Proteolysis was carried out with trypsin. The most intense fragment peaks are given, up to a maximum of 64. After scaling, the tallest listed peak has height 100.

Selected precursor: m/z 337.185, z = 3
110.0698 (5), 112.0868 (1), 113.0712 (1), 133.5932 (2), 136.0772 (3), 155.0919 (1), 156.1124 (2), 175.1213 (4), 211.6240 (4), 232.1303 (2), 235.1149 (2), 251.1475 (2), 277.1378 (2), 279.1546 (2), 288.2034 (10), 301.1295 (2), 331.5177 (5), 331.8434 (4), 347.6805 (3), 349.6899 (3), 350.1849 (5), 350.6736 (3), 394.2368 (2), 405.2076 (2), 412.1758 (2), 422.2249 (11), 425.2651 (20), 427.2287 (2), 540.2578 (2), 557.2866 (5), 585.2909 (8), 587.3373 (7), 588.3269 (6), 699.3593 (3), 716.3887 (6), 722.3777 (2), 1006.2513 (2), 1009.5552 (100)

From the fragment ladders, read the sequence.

The neutral mass calculated from the precursor m/z 337.185 and charge 3+ is 1008.533 Da.

y ladder from the C-terminus, baseline water + proton = 19.018:
y1 175.1213: +156.1035 = R
y2 288.2034: +113.0821 = L/I
y3 425.2651: +137.0617 = H
y4 588.3269: +163.0618 = Y
y5 716.3887: +128.0618 = Q
The last y ion falls 293.15 short of MH+, which corresponds to a gap (could be H + R, in either order)

Here is the b series, read from the N-terminus and starting from a proton (1.007):
b(n) 422.2249: +421.2176 = a stretch that the mass alone does not identify
b(n) 585.2909: +163.0660 = Y
Step from the final b ion to the whole peptide (MH+ - H2O): 406.24 = a stretch that the mass alone does not identify

Partial sequence: [293.15 Da]QYHLR. L stands for leucine or isoleucine, which have the same mass.

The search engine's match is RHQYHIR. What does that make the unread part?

The gap of 293.15 is RH, calculated 293.160.
Its calculated mass is 1008.537 Da, and the precursor gives 1008.533.

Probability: 99%
Ion assignments: 1009.5552 -> prec; 425.2651 -> y3; 422.2249 -> b3; 288.2034 -> y2; 585.2909 -> b4; 588.3269 -> y4; 716.3887 -> y5; 331.5177 -> prec-NH3³⁺; 110.0698 -> Imm-H; 350.1849 -> y5-NH3²⁺; 211.6240 -> b3²⁺; 175.1213 -> y1; 699.3593 -> y5-NH3; 136.0772 -> Imm-Y; 277.1378 -> b2-NH3; 405.2076 -> b3-NH3; 427.2287 -> y6²⁺; 394.2368 -> a3; 112.0868 -> Imm-R-NH3